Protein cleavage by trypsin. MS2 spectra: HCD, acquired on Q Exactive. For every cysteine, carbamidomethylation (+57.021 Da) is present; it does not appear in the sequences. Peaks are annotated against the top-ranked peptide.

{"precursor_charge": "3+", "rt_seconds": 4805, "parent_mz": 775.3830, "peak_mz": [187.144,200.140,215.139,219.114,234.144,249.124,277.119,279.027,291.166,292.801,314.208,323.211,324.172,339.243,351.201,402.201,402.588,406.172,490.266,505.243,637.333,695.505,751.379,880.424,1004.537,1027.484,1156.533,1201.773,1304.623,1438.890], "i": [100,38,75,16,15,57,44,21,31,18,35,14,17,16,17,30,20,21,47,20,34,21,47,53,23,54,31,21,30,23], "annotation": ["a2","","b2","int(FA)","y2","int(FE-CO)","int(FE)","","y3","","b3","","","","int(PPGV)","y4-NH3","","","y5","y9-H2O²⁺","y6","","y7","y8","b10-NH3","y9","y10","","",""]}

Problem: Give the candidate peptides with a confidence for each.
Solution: TIVWNGPPGVFEFENFAQGSK, probability 99%

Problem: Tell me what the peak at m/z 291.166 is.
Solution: Assignment for m/z 291.166: y3, i.e. the last 3 residues (GSK), charge 1+.